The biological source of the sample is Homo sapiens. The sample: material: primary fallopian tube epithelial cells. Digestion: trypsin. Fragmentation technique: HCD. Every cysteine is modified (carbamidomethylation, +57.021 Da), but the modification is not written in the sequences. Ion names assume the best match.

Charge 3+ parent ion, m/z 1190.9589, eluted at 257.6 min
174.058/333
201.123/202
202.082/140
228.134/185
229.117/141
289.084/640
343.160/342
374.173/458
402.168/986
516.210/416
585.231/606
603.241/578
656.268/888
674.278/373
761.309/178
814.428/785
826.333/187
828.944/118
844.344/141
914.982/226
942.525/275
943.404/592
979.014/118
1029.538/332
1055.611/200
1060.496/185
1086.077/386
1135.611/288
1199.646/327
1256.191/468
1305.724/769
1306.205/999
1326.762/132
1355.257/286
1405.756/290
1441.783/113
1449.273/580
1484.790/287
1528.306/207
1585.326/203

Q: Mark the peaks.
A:
| m/z | ion |
|---|---|
| 814.428 | y7+ |
| 942.525 | y8+ |
| 1055.611 | y9+ |
| 1326.762 | y12+ |
| 1441.783 | y13+ |
| 828.944 | y15++ |
| 914.982 | y17++ |
| 979.014 | y18++ |
| 1029.538 | y19++ |
| 1086.077 | y20++ |
| 1135.611 | y21++ |
| 1199.646 | y22++ |
| 1256.191 | y23++ |
| 1305.724 | y24++ |
| 1355.257 | y25++ |
| 1449.273 | y27++ |
| 1528.306 | y29++ |
| 1585.326 | y30++ |
| 174.058 | b1+ |
| 289.084 | b2+ |
| 402.168 | b3+ |
| 516.210 | b4+ |
| 603.241 | b5+ |
| 674.278 | b6+ |
| 761.309 | b7+ |
| 1060.496 | b10+ |
| 585.231 | b5-H2O+ |
| 656.268 | b6-H2O+ |
| 844.344 | b8-H2O+ |
| 943.404 | b9-H2O+ |
| 374.173 | a3+ |
| 201.123 | internal TV |
| 202.082 | internal NS |
| 228.134 | internal LN |
| 229.117 | internal DL |
| 343.160 | internal DLN |

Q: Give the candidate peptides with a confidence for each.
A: [Acetyl]-MDLNSASTVVLQVLTQATSQDTAVLKPAEEQLK
Assignment confidence: 99%

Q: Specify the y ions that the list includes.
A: y7, y8, y9, y12, y13, y15, y17, y18, y19, y20, y21, y22, y23, y24, y25, y27, y29 and y30.

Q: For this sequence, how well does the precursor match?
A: Compared with the calculated m/z (1190.9572), the error amounts to +1.4 ppm.